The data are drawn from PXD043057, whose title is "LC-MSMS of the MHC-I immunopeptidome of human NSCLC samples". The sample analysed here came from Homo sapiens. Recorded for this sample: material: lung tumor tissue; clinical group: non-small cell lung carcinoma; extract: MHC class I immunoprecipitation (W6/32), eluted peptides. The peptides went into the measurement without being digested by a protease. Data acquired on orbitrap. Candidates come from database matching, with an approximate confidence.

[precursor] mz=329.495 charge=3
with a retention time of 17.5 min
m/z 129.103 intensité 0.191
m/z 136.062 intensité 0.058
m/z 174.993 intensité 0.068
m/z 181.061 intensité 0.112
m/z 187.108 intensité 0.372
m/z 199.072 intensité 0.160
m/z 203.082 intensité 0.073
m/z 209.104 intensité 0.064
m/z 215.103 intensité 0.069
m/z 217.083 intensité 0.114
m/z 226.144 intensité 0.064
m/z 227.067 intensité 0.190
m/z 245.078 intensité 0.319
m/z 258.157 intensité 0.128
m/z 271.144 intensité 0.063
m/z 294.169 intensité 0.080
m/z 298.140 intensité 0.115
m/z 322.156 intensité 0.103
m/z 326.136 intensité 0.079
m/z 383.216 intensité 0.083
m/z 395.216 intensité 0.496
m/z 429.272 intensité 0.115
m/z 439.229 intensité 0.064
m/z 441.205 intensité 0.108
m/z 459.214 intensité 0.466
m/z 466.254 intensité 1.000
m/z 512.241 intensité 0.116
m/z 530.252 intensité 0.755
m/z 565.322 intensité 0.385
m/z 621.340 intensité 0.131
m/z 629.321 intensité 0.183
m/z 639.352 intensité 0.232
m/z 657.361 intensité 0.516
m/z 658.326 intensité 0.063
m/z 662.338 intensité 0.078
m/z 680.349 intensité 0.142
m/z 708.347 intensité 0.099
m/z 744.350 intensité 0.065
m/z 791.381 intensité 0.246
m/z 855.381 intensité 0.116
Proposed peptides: {"IEDVAHRM(+15.99)": "confident, 99%"}
Theoretical neutral mass: 985.4651 Da | Bonds covered: 5 of 7 | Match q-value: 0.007 | Source protein: tRNA N6-adenosine threonylcarbamoyltransferase (OSGEP, Q9NPF4) | Observed mass: 985.463 Da | Residues the ladder does not order: I1-E2, R7-M8
Peak identities:
322.156 → y_2
459.214 → y_3
530.252 → y_4
629.321 → y_5
744.350 → y_6
258.157 → y_2-CH4SO
395.216 → y_3-CH4SO
441.205 → y_3-H2O
466.254 → y_4-CH4SO
512.241 → y_4-H2O
565.322 → y_5-CH4SO
680.349 → y_6-CH4SO
855.381 → y_7-H2O